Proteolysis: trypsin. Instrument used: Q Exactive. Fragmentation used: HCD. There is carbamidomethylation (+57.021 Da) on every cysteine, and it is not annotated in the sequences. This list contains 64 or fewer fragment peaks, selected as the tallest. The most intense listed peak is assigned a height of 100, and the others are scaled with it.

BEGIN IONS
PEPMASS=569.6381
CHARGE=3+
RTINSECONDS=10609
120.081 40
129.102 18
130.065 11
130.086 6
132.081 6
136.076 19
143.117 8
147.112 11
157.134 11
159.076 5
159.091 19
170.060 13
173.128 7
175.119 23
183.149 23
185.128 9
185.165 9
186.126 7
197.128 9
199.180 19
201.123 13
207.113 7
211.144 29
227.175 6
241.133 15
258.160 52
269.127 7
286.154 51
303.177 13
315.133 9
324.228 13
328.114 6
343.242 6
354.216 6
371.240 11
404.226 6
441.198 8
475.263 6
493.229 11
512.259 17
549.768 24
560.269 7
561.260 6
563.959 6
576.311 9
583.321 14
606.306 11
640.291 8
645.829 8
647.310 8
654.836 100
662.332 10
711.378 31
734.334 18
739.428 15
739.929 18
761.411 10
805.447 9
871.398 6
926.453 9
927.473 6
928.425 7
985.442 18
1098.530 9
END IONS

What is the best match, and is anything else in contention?
WVIPLLGGHSSGAEQR, probability 0.99

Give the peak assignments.
y_1 = 175.119; y_2 = 303.177; y_6 = 647.310; y_7 = 734.334; y_8 = 871.398; y_9 = 928.425; y_10 = 985.442; y_10(2+) = 493.229; y_11 = 1098.530; y_11(2+) = 549.768; y_12(2+) = 606.306; y_13(2+) = 654.836; y_14(2+) = 711.378; b_2 = 286.154; y_13-H2O(2+) = 645.829; a_2 = 258.160; a_3 = 371.240; parent-NH3(3+) = 563.959; int IP-CO = 183.149; int LL-CO = 199.180; int IP = 211.144; int LL = 227.175; int IPL = 324.228; W immonium = 159.091

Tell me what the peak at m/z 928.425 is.
The ion observed at m/z 928.425 is y_9. It represents the last 9 residues (GHSSGAEQR), charge 1+.